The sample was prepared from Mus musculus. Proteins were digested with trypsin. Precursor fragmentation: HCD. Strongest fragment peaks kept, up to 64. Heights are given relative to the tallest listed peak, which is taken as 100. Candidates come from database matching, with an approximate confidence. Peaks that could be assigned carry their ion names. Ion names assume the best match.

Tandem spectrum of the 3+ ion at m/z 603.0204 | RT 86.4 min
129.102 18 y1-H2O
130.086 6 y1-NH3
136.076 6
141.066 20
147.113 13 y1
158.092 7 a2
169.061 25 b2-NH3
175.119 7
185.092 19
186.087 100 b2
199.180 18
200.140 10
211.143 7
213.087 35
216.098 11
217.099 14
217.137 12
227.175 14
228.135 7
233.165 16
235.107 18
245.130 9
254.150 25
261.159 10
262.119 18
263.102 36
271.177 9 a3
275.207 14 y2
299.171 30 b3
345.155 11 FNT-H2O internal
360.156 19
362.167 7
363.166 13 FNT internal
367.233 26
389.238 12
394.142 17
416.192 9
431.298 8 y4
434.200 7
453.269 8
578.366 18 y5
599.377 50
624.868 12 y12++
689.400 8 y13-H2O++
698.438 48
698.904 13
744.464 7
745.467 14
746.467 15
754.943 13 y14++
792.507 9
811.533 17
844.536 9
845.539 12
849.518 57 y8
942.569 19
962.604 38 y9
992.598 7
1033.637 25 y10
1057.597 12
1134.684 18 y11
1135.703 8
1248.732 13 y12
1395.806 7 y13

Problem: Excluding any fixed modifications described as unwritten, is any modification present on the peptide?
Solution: No modification to report.

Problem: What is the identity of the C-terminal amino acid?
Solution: It is lysine (K).

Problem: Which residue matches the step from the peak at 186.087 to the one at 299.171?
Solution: The residue matching the gap of 113.084 is leucine or isoleucine (L/I), residue mass 113.084.

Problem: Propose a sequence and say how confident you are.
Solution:
  ANIIFNTALGTIFGVKK (high, 99%)

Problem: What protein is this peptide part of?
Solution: Sulfide:quinone oxidoreductase, mitochondrial (Sqor, Q9R112), residues 225 to 241.

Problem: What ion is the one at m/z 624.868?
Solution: The ion observed at m/z 624.868 is y12++. It represents the last 12 residues (NTALGTIFGVKK), charge 2+.

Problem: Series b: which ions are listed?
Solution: b2 and b3.

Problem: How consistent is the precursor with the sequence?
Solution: The calculated m/z is 603.0207, so the error is -0.5 ppm.